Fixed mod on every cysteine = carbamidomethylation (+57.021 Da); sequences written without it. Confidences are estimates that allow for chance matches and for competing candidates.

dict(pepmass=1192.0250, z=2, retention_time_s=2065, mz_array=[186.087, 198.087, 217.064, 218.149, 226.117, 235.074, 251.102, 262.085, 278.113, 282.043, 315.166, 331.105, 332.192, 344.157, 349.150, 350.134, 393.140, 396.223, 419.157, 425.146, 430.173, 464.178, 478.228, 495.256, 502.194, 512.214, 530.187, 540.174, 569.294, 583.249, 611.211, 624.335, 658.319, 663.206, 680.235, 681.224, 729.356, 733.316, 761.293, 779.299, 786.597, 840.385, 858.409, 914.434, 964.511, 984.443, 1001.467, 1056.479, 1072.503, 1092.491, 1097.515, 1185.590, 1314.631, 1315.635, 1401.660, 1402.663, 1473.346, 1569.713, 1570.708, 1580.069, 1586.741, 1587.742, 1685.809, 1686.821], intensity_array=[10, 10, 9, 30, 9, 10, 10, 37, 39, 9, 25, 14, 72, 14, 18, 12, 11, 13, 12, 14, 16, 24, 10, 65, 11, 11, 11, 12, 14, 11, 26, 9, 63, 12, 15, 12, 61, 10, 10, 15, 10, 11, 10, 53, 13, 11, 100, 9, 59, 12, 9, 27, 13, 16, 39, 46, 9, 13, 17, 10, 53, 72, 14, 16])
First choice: ADYNM(ox)SVGQSELASGQAYYNAK, probability 99%
Modified residues: oxidation on M5
Chemical formula: C101H151N27O38S
Monoisotopic mass: 2382.0434 Da
Mass error: -3.3 ppm
Bonds covered: 16 of 21
Protein: TonB-dependent receptor, plug (Fjoh_1490, A5FJU2)
Observed mass: 2382.035 Da
Ions assigned: 186.087 int(GQ) | 217.064 int(M(ox)S-18) | 218.149 y2 | 235.074 int(M(ox)S) | 262.085 int(NM(ox)) | 278.113 int(YN) | 315.166 y3-17 | 332.192 y3 | 344.157 int(ASGQ) | 349.150 int(YNA) | 350.134 b3 | 393.140 int(DYN) | 425.146 int(YNM(ox)) | 464.178 b4 | 478.228 y4-17 | 495.256 y4 | 512.214 int(AYYN) | 540.174 int(DYNM(ox)) | 611.211 b5 | 658.319 y5 | 680.235 b6-18 | 729.356 y6 | 733.316 b7-64 | 779.299 b7-18 | 840.385 y7-17 | 914.434 y8 | 984.443 y9-17 | 1001.467 y9 | 1072.503 y10 | 1185.590 y11 | 1314.631 y12 | 1315.635 y12 isotope | 1401.660 y13 | 1402.663 y13 isotope | 1569.713 y15-17 | 1570.708 y15-17 isotope | 1586.741 y15 | 1587.742 y15 isotope | 1685.809 y16 | 1686.821 y16 isotope

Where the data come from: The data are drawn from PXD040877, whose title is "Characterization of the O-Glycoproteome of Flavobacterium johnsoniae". The sample material stems from Flavobacterium johnsoniae UW101. Conditions of this sample: strain: UW101; extract: SDS-PAGE gel bands, trypsin digest. The enzyme used for digestion was trypsin. For these measurements the instrument was Orbitrap Fusion Lumos.